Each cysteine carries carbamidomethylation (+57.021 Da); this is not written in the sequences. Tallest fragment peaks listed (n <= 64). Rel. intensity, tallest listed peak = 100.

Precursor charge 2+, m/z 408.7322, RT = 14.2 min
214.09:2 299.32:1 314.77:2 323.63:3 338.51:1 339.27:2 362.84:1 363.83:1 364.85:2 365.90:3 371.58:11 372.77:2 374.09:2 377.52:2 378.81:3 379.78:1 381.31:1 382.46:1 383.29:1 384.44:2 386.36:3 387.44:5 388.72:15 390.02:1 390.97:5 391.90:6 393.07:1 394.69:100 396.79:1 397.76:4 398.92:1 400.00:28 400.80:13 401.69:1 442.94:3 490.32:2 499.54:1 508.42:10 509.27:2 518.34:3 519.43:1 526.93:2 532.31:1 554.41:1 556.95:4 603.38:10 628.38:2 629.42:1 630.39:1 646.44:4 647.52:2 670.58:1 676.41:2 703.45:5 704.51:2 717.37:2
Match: IGQTNVGK [moderate]
Measured neutral mass: 815.450 Da
Fragment annotation:
214.09 2 unassigned
299.32 1 unassigned
314.77 2 unassigned
323.63 3 unassigned
338.51 1 unassigned
339.27 2 unassigned
362.84 1 unassigned
363.83 1 unassigned
364.85 2 unassigned
365.90 3 unassigned
371.58 11 unassigned
372.77 2 unassigned
374.09 2 unassigned
377.52 2 unassigned
378.81 3 unassigned
379.78 1 unassigned
381.31 1 unassigned
382.46 1 unassigned
383.29 1 unassigned
384.44 2 unassigned
386.36 3 unassigned
387.44 5 unassigned
388.72 15 unassigned
390.02 1 unassigned
390.97 5 unassigned
391.90 6 unassigned
393.07 1 unassigned
394.69 100 unassigned
396.79 1 unassigned
397.76 4 unassigned
398.92 1 unassigned
400.00 28 precursor-H2O 2+
400.80 13 unassigned
401.69 1 unassigned
442.94 3 unassigned
490.32 2 unassigned
499.54 1 unassigned
508.42 10 unassigned
509.27 2 unassigned
518.34 3 y5
519.43 1 y5 iso1
526.93 2 unassigned
532.31 1 unassigned
554.41 1 unassigned
556.95 4 unassigned
603.38 10 unassigned
628.38 2 unassigned
629.42 1 unassigned
630.39 1 unassigned
646.44 4 y6
647.52 2 y6 iso1
670.58 1 unassigned
676.41 2 unassigned
703.45 5 y7
704.51 2 y7 iso1
717.37 2 unassigned

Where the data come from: Organisms in this study: Mycoplasmoides genitalium G37 and Mycoplasma mycoides subsp. capri str. GM12. Proteins were digested with trypsin. The data come from LTQ Orbitrap Velos Pro. Expect fragment mass errors of up to 0.5 m/z.